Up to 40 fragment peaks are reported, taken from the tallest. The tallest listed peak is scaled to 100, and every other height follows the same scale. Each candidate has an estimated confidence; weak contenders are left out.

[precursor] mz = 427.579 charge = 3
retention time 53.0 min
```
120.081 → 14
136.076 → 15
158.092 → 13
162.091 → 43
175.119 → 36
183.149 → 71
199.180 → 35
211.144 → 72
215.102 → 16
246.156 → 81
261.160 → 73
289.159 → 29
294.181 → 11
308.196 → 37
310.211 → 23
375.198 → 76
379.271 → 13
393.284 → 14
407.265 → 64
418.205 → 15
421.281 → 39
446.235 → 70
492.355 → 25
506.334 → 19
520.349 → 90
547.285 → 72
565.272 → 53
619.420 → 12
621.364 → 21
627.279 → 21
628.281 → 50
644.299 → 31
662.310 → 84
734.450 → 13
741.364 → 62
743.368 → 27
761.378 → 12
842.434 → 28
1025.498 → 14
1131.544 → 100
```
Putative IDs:
1) LPPLVVDTAEAR: 0.99
Mods: none
Share of listed intensity explained: 66%
Source protein: non-specific serine/threonine protein kinase (SMACR_00327, A0A8S9A572)
Position in protein: 1867-1878
Annotated peaks: {"y(1)-NH3": 158.092, "y(1)": 175.119, "a(2)": 183.149, "b(2)": 211.144, "int(VD)": 215.102, "y(2)": 246.156, "b(3)": 308.196, "int(PLV)": 310.211, "y(3)": 375.198, "a(4)": 393.284, "int(PPLV)": 407.265, "b(4)": 421.281, "y(4)": 446.235, "a(5)": 492.355, "int(PPLVV)": 506.334, "b(5)": 520.349, "y(5)": 547.285, "b(6)": 619.420, "int(PPLVVD)": 621.364, "y(6)-H2O": 644.299, "y(6)": 662.310, "b(7)": 734.450, "y(7)-H2O": 743.368, "y(7)": 761.378, "y(8)-H2O": 842.434}

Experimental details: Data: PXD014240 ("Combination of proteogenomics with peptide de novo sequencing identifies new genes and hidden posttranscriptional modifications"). Biological source: Sordaria macrospora. Sample details: strain: R19027 (wild type); genotype: wild type; genome: PRJNA391581; material: mycelium; time: 7 days; medium: BMM liquid medium; method: trypsin digestion, pH 8. Digestion of the proteins employed trypsin.